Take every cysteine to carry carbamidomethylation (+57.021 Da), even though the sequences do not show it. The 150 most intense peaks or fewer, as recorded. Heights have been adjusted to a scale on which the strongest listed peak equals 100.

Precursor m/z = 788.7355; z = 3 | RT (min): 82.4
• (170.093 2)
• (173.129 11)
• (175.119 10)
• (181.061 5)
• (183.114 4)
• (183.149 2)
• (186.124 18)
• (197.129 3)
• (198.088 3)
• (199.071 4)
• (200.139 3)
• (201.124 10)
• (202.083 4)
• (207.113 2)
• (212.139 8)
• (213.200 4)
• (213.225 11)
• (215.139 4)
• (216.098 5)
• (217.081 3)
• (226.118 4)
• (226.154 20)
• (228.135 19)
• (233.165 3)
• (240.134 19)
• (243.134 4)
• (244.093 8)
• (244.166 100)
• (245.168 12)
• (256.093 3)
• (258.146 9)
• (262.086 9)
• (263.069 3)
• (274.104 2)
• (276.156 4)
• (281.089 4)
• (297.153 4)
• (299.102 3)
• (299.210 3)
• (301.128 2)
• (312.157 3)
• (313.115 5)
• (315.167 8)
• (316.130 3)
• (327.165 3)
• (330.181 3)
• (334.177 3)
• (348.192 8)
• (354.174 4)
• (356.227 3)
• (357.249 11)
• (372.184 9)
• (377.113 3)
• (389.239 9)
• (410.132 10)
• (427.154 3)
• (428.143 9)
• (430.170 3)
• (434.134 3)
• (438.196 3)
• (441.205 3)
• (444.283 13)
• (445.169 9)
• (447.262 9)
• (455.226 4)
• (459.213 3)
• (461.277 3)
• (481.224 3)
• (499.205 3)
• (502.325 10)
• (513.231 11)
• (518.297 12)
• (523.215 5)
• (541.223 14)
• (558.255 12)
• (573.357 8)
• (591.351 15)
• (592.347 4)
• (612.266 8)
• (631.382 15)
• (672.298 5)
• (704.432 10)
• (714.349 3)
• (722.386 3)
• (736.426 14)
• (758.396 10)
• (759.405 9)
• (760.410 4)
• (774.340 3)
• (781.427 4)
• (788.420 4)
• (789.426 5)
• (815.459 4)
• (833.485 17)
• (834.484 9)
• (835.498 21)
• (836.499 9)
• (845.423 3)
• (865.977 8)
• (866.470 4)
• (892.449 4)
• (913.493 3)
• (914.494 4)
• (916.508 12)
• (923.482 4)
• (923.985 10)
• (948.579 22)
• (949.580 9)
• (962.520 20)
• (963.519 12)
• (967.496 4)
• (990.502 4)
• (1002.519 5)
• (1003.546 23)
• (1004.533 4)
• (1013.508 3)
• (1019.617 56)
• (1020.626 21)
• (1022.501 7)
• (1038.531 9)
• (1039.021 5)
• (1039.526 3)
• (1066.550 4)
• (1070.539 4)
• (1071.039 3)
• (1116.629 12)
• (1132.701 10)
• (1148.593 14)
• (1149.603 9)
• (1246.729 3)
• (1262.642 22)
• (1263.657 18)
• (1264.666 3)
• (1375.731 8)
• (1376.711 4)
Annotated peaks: 226.154: y2-H2O; 228.135: internal GLG; 240.134: b3-H2O; 244.166: y2; 245.168: y2 isotope; 258.146: b3; 297.153: internal SIN-H2O; 299.210: internal LGK; 315.167: internal SIN; 330.181: internal LFS-H2O; 348.192: internal LFS; 354.174: b4-H2O; 356.227: internal KIN; 357.249: y3; 372.184: b4; 377.113: internal NM[+15.9949]D; 430.170: internal NWE; 434.134: internal NM[+15.9949]DG; 444.283: y4; 445.169: internal WEE; 455.226: b5-CH4SO; 461.277: internal LFSL; 558.255: internal WEEL; 591.351: y5; 704.432: y6; 815.459: y7-H2O; 833.485: y7; 834.484: y7 isotope; 865.977: y15^2; 914.494: y16-H2O^2; 923.482: y16^2; 962.520: y8; 963.519: y8 isotope; 1148.593: y9; 1149.603: y9 isotope; 1262.642: y10; 1375.731: y11
Rank 1: GSINM[+15.9949]DGLGKINWEELFSLPK
Probability correct: 99%
Also possible: n/a
PTMs: oxidation on M5
Theoretical neutral mass: 2363.1831 Da
Error: +0.6 ppm
Share of listed intensity explained: 39%
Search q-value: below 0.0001
Protein's organism: Dreissena polymorpha
Observed mass: 2363.185 Da

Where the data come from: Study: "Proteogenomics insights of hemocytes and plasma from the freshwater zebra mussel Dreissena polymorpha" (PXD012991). Sample species: Dreissena polymorpha. Proteins were subjected to digestion with trypsin. The peptides were measured on Q Exactive.